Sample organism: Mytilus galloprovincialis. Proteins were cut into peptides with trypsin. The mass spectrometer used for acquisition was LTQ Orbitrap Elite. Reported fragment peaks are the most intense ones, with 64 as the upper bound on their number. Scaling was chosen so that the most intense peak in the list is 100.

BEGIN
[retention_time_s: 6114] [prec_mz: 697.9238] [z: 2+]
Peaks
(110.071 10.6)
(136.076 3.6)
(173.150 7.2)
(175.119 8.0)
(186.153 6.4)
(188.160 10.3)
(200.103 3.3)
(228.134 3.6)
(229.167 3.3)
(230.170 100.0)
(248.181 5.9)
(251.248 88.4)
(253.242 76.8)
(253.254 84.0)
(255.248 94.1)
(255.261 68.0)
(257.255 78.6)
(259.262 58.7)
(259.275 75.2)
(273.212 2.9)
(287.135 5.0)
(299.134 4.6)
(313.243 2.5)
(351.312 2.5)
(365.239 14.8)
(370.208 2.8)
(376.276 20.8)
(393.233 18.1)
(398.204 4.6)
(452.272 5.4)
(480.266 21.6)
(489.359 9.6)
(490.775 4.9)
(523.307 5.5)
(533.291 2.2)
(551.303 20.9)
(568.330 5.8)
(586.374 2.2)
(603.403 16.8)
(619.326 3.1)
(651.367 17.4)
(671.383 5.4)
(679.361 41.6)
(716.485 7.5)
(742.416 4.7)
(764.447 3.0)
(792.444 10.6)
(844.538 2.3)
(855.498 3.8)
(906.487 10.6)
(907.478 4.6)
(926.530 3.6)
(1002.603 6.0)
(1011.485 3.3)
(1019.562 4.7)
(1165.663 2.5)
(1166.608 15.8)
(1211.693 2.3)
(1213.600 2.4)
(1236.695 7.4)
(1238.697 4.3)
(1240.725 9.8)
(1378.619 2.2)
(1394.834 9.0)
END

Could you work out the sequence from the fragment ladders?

The uncharged mass of the precursor at m/z 697.9238 (2+) is 1393.833 Da.

y-ion series, C-terminus onward, starting at 19.018 (water plus a proton):
y1 376.276: +357.258 = K(+229.16)
y2 489.359: +113.083 = L/I
y3 603.403: +114.044 = N
y4 716.485: +113.082 = L/I
y5 844.538: +128.053 = Q
y7 1002.603: +158.065 = a gap consistent with A + S, or G + T
Last y -> MH+ (whole peptide): 392.24 = Y with the terminal +229.16

b series (read from the N-terminus; start 1.007, a proton):
b1 393.233: +392.226 = Y with the terminal +229.16
b2 480.266: +87.033 = S
b3 551.303: +71.037 = A
b4 679.361: +128.058 = Q
b5 792.444: +113.083 = L/I
b6 906.487: +114.043 = N
b7 1019.562: +113.075 = L/I
Going from the last b ion to the whole peptide (MH+ minus water): 357.27 = K(+229.16)

The matching peptide is [TMT6plex]-YSAQINLK[TMT6plex]; 1393.833 Da is its calculated mass. The ladders do not distinguish L from I.

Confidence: very high
Assigned peaks: 136.076 imm Y, 230.170 whole tag, 365.239 a1+, 376.276 y1+, 393.233 b1+, 452.272 a2+, 480.266 b2+, 489.359 y2+, 523.307 a3+, 533.291 b3-H2O+, 551.303 b3+, 586.374 y3-NH3+, 603.403 y3+, 651.367 a4+, 679.361 b4+, 716.485 y4+, 764.447 a5+, 792.444 b5+, 844.538 y5+, 906.487 b6+, 1002.603 y7+, 1019.562 b7+, 1394.834 parent+